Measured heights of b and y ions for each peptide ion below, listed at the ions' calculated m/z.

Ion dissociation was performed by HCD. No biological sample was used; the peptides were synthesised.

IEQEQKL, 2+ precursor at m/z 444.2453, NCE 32
- 774.399,"100" [y(6)]
- 756.389,"47" [b(6)]
- 645.357,"47" [y(5)]
- 517.298,"19" [y(4)]
- 388.255,"21" [y(3)]
- 260.197,"68" [y(2)]
- 243.134,"89" [b(2)]
- 132.102,"56" [y(1)]

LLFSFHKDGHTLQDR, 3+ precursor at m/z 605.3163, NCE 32
- 1206.597,"3" [y(10)]
- 1069.538,"12" [y(9)]
- 988.525,"1" [b(8)]
- 941.444,"17" [y(8)]
- 850.929,"12" [y(14)²⁺]
- 826.417,"12" [y(7)]
- 820.415,"100" [b(14)²⁺]
- 794.387,"61" [y(13)²⁺]
- 769.395,"5" [y(6)]
- 720.853,"26" [y(12)²⁺]
- 677.337,"13" [y(11)²⁺]
- 642.330,"2" [b(11)²⁺]
- 632.336,"16" [y(5)]
- 603.802,"26" [y(10)²⁺]
- 591.806,"1" [b(10)²⁺]
- 535.273,"9" [y(9)²⁺]
- 531.289,"8" [y(4)]
- 418.204,"5" [y(3)]
- 413.712,"3" [y(7)²⁺]
- 374.244,"3" [b(3)]
- 290.146,"2" [y(2)]
- 227.175,"20" [b(2)]
- 175.119,"18" [y(1)]

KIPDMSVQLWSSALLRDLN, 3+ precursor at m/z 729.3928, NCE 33
- 1198.629,"8" [b(10)]
- 1174.621,"35" [y(10)]
- 1012.550,"77" [b(9)]
- 988.542,"100" [y(9)]
- 972.996,"7" [y(17)²⁺]
- 971.017,"10" [b(17)²⁺]
- 901.510,"67" [y(8)]
- 899.466,"60" [b(8)]
- 814.478,"38" [y(7)]
- 743.441,"62" [y(6)]
- 686.850,"5" [b(12)²⁺]
- 672.339,"18" [b(6)]
- 630.357,"55" [y(5)]
- 599.818,"10" [b(10)²⁺]
- 585.307,"8" [b(5)]
- 517.273,"37" [y(4)]
- 506.778,"12" [b(9)²⁺]
- 450.236,"8" [b(8)²⁺]
- 386.207,"7" [b(7)²⁺]
- 242.186,"28" [b(2)]
- 133.061,"48" [y(1)]

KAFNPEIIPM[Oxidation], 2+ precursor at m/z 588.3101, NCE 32
- 913.514,"26" [b(8)]
- 800.430,"17" [b(7)]
- 687.346,"5" [b(6)]
- 461.251,"3" [b(4)]
- 376.190,"3" [y(3)]
- 263.106,"100" [y(2)]
- 166.053,"13" [y(1)]

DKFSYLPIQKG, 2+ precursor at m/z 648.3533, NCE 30
- 1092.572,"8" [b(9)]
- 1052.578,"31" [y(9)]
- 964.514,"9" [b(8)]
- 905.509,"33" [y(8)]
- 851.430,"5" [b(7)]
- 818.477,"9" [y(7)]
- 754.377,"26" [b(6)]
- 655.414,"21" [y(6)]
- 641.293,"11" [b(5)]
- 590.840,"8" [y(10)²⁺]
- 542.330,"100" [y(5)]
- 478.230,"11" [b(4)]
- 445.277,"4" [y(4)]
- 426.219,"6" [b(7)²⁺]
- 391.198,"35" [b(3)]
- 332.193,"16" [y(3)]
- 244.129,"57" [b(2)]
- 204.134,"49" [y(2)]

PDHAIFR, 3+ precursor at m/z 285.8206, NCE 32
- 643.367,"2" [y(5)]
- 506.309,"60" [y(4)]
- 435.271,"37" [y(3)]
- 421.183,"4" [b(4)]
- 350.146,"35" [b(3)]
- 322.187,"97" [y(2)]
- 213.087,"3" [b(2)]
- 175.577,"9" [b(3)²⁺]
- 175.119,"100" [y(1)]

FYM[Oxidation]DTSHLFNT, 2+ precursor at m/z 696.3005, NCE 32
- 1244.525,"14" [y(10)]
- 1158.492,"35" [b(9)]
- 1081.462,"100" [y(9)]
- 1011.424,"65" [b(8)]
- 934.427,"67" [y(8)]
- 898.340,"49" [b(7)]
- 819.400,"23" [y(7)]
- 761.281,"5" [b(6)]
- 718.352,"20" [y(6)]
- 636.771,"8" [b(10)²⁺]
- 631.320,"31" [y(5)]
- 622.766,"11" [y(10)²⁺]
- 573.201,"12" [b(4)]
- 506.216,"30" [b(8)²⁺]
- 494.261,"6" [y(4)]
- 458.174,"36" [b(3)]
- 449.674,"50" [b(7)²⁺]
- 381.177,"8" [y(3)]
- 311.139,"81" [b(2)]
- 234.108,"50" [y(2)]
- 120.066,"31" [y(1)]

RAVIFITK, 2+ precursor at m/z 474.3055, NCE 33
- 801.498,"16" [b(7)]
- 700.450,"57" [b(6)]
- 587.366,"100" [b(5)]
- 508.313,"3" [y(4)]
- 440.298,"31" [b(4)]
- 401.253,"5" [b(7)²⁺]
- 361.245,"5" [y(3)]
- 327.214,"4" [b(3)]
- 294.187,"3" [b(5)²⁺]
- 248.160,"49" [y(2)]
- 147.113,"39" [y(1)]